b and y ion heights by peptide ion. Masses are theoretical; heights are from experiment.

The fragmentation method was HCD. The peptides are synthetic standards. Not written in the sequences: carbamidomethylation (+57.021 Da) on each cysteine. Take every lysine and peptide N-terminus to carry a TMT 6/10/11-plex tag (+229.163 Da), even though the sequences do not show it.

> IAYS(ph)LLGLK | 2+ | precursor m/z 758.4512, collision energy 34
* 343.254 -- 999 b1
* 376.276 -- 899 y1
* 414.291 -- 839 b2
* 489.360 -- 330 y2
* 546.381 -- 789 y3
* 577.355 -- 460 b3
* 659.465 -- 430 y4
* 772.549 -- 470 y5
* 970.521 -- 110 b6
* 1173.648 -- 80 y8

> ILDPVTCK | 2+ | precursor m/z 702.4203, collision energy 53
* 343.254 -- 859 b1
* 376.276 -- 440 y1
* 456.338 -- 380 b2
* 536.306 -- 350 y2
* 571.365 -- 999 b3
* 637.354 -- 330 y3
* 668.418 -- 60 b4
* 736.422 -- 60 y4
* 767.486 -- 20 b5
* 833.475 -- 120 y5

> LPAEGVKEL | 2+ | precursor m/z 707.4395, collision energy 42
* 343.254 -- 999 b1
* 440.307 -- 40 b2
* 511.344 -- 60 b3
* 536.316 -- 20 y8 2+
* 577.371 -- 20 b7 2+
* 618.402 -- 260 y3
* 640.387 -- 70 b4
* 641.892 -- 20 b8 2+
* 697.408 -- 70 b5
* 717.471 -- 40 y4
* 774.492 -- 170 y5
* 796.477 -- 30 b6
* 903.535 -- 90 y6
* 974.572 -- 70 y7
* 1071.625 -- 430 y8

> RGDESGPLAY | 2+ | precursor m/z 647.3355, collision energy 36
* 182.081 -- 180 y1
* 253.118 -- 80 y2
* 386.271 -- 30 b1
* 387.701 -- 50 b5 2+
* 416.212 -- 370 b6 2+
* 463.255 -- 10 y4
* 464.738 -- 999 b7 2+
* 521.280 -- 500 b8 2+
* 556.799 -- 160 b9 2+
* 558.320 -- 90 b3
* 687.362 -- 40 b4
* 774.394 -- 30 b5
* 831.416 -- 350 b6
* 928.469 -- 20 b7
* 1041.553 -- 70 b8
* 1112.590 -- 20 b9

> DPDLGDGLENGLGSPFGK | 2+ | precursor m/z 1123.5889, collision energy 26
* 345.197 -- 949 b1
* 376.276 -- 100 y1
* 433.297 -- 110 y2
* 557.277 -- 629 b3
* 670.361 -- 140 b4
* 677.418 -- 440 y4
* 727.382 -- 60 b5
* 764.450 -- 100 y5
* 821.472 -- 230 y6
* 842.409 -- 999 b6
* 899.431 -- 40 b7
* 934.556 -- 40 y7
* 951.494 -- 230 y17 2+
* 991.577 -- 170 y8
* 1012.515 -- 70 b8
* 1105.620 -- 120 y9
* 1141.557 -- 120 b9
* 1234.663 -- 50 y10
* 1255.600 -- 50 b10
* 1404.768 -- 330 y12
* 1425.706 -- 70 b12
* 1482.727 -- 20 b13
* 1569.759 -- 50 b14
* 1576.817 -- 40 y14
* 1689.901 -- 60 y15
* 1901.981 -- 40 y17

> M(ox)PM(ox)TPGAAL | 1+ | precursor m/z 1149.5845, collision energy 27
* 377.206 -- 679 b1
* 428.250 -- 280 y5
* 529.298 -- 140 y6
* 621.294 -- 110 b3
* 722.341 -- 719 b4
* 773.386 -- 999 y8
* 876.416 -- 40 b6
* 947.453 -- 180 b7
* 1018.490 -- 210 b8

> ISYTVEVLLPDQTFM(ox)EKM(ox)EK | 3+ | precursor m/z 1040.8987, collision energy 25
* 831.436 -- 500 y9 2+
* 937.476 -- 999 y11 2+
* 994.018 -- 250 y12 2+
* 1021.577 -- 250 b7
* 1050.560 -- 250 y13 2+
* 1134.661 -- 250 b8
* 1247.745 -- 500 b9

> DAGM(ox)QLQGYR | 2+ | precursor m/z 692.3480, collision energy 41
* 175.119 -- 874 y1
* 338.182 -- 62 y2
* 345.197 -- 999 b1
* 395.204 -- 187 y3
* 416.234 -- 312 b2
* 473.256 -- 500 b3
* 523.262 -- 187 y4
* 620.291 -- 187 b4
* 636.346 -- 187 y5
* 748.350 -- 250 b5
* 764.405 -- 375 y6

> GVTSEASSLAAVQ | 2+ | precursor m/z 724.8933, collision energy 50
* 147.076 -- 509 y1
* 246.145 -- 80 y2
* 287.192 -- 220 b1
* 386.260 -- 330 b2
* 487.308 -- 370 b3
* 574.340 -- 380 b4
* 703.382 -- 999 b5
* 774.419 -- 330 b6
* 861.452 -- 190 b7
* 948.484 -- 100 b8

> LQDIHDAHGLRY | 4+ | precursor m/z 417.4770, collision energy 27
* 323.177 -- 100 y5 2+
* 323.495 -- 230 y8 3+
* 338.182 -- 30 y2
* 343.254 -- 150 b1
* 358.696 -- 140 y6 2+
* 361.189 -- 370 y9 3+
* 387.207 -- 60 b8 3+
* 399.532 -- 10 y10 3+
* 406.214 -- 10 b9 3+
* 416.209 -- 170 y7 2+
* 418.745 -- 50 b5 2+
* 451.266 -- 50 y3
* 471.313 -- 150 b2
* 476.258 -- 280 b6 2+
* 484.738 -- 819 y8 2+
* 508.288 -- 490 y4
* 511.777 -- 110 b7 2+
* 541.281 -- 50 y9 2+
* 586.340 -- 999 b3
* 598.794 -- 70 y10 2+
* 645.347 -- 60 y5
* 662.823 -- 10 y11 2+
* 699.424 -- 110 b4
* 716.384 -- 110 y6
* 831.411 -- 110 y7

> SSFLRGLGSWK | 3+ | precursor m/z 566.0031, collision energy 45
* 317.202 -- 280 b1
* 376.276 -- 799 y1
* 404.234 -- 549 b2
* 410.748 -- 110 b5 2+
* 439.258 -- 50 b6 2+
* 524.311 -- 150 b8 2+
* 551.303 -- 999 b3
* 562.355 -- 360 y2
* 567.827 -- 60 b9 2+
* 649.387 -- 220 y3
* 660.867 -- 50 b10 2+
* 664.387 -- 440 b4
* 706.409 -- 579 y4
* 819.493 -- 110 y5
* 820.488 -- 60 b5
* 876.514 -- 320 y6
* 877.509 -- 160 b6
* 1134.647 -- 50 b9

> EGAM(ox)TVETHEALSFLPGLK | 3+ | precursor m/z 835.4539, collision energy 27
* 322.221 -- 10 y4 2+
* 376.276 -- 40 y1
* 489.360 -- 10 y2
* 546.381 -- 20 y3
* 601.290 -- 20 b9 2+
* 634.307 -- 20 b4
* 643.434 -- 360 y4
* 665.811 -- 70 b10 2+
* 701.330 -- 100 b11 2+
* 756.518 -- 70 y5
* 757.872 -- 90 b12 2+
* 801.388 -- 50 b13 2+
* 834.423 -- 40 b6
* 835.969 -- 999 y13 2+
* 874.922 -- 30 b14 2+
* 903.586 -- 30 y6
* 931.464 -- 70 b15 2+
* 963.465 -- 10 b7
* 990.619 -- 40 y7
* 1103.703 -- 20 y8